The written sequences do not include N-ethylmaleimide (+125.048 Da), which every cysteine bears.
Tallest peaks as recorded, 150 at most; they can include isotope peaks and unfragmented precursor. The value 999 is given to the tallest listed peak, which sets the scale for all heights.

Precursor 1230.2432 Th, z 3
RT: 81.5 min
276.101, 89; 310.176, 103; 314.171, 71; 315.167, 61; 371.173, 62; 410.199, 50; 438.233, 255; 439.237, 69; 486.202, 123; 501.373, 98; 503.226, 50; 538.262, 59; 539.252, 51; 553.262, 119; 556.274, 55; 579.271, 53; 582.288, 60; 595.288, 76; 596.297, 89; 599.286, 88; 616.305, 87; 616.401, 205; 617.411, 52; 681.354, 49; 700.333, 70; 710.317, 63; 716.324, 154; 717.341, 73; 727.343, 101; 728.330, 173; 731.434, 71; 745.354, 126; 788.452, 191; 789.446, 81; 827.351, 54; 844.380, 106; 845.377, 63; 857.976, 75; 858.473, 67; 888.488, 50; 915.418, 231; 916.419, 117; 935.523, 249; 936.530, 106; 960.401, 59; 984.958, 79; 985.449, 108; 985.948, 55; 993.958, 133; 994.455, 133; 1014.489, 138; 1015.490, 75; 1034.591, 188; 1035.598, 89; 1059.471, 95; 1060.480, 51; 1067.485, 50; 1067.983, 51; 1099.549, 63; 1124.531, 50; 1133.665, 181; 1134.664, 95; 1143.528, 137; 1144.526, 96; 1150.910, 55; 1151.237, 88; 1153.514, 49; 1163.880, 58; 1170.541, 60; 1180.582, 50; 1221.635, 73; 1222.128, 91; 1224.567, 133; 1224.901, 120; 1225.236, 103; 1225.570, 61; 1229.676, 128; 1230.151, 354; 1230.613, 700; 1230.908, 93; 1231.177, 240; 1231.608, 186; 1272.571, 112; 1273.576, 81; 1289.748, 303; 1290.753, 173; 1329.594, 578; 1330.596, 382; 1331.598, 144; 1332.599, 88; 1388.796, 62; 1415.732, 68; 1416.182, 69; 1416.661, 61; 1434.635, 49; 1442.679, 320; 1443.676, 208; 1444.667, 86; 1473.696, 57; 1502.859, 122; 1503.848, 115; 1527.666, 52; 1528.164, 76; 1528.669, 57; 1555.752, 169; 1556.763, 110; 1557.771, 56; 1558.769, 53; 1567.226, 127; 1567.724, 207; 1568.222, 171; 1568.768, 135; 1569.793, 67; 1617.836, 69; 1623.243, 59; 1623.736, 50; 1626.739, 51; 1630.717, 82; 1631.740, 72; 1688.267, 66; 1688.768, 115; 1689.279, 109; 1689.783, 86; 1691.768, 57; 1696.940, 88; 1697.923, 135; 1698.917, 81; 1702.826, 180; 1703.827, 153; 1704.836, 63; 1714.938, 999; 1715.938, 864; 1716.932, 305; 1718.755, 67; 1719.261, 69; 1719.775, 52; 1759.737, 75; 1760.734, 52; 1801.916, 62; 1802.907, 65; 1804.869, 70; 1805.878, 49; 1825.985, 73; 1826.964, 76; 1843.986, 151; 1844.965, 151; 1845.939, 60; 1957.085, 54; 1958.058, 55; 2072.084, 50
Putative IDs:
* EAINQGMDEELERDEKVFLLGEEVAQYDGAYK | 90%
Elemental formula: C160H246N40O58S; Theoretical neutral mass: 3687.7250 Da; Mass error: -4.7 ppm; Matched intensity: 39%; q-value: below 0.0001; Neutral mass: 3687.708 Da
Peak assignments: 310.176 [y2], 314.171 [b3], 410.199 [b4-H2O], 438.233 [y4], 439.237 [y4 M+1], 538.262 [b5-H2O], 539.252 [b5-NH3], 553.262 [y5], 556.274 [b5], 595.288 [b6-H2O], 716.324 [y6], 827.351 [y7-NH3], 844.380 [y7], 845.377 [y7 M+1], 915.418 [y8], 916.419 [y8 M+1], 984.958 [b17-H2O++], 985.449 [b17-NH3++], 985.948 [b17-NH3++ M+1], 993.958 [b17++], 994.455 [b17++ M+1], 1014.489 [y9], 1015.490 [y9 M+1], 1067.485 [b18++], 1067.983 [b18++ M+1], 1143.528 [y10], 1144.526 [y10 M+1], 1180.582 [b20++], 1224.567 [precursor-NH3+++], 1224.901 [precursor-NH3+++ M+1], 1225.236 [precursor-NH3+++ M+2], 1225.570 [precursor-NH3+++ M+3], 1272.571 [y11], 1273.576 [y11 M+1], 1329.594 [y12], 1330.596 [y12 M+1], 1331.598 [y12 M+2], 1332.599 [y12 M+3], 1442.679 [y13], 1443.676 [y13 M+1], 1444.667 [y13 M+2], 1555.752 [y14], 1556.763 [y14 M+1], 1557.771 [y14 M+2], 1558.769 [y14 M+3], 1567.226 [y27++], 1567.724 [y27++ M+1], 1568.222 [y27++ M+2], 1630.717 [b14], 1688.267 [y29++], 1688.768 [y29++ M+1], 1689.279 [y29++ M+2], 1689.783 [y29++ M+3], 1702.826 [y15], 1703.827 [y15 M+1], 1704.836 [y15 M+2], 1759.737 [b15], 1760.734 [b15 M+1], 1801.916 [y16], 1802.907 [y16 M+1]

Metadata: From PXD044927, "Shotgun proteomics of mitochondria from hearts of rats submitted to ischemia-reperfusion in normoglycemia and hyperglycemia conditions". The sample originates from Rattus norvegicus. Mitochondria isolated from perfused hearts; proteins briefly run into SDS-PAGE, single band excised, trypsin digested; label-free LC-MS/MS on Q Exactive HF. Recorded for this sample: material: cardiac mitochondria; treatment: ex vivo ischemia-reperfusion; medium: hyperglycemic Krebs-Henseleit buffer. Enzyme: trypsin. Instrument used: Q Exactive HF.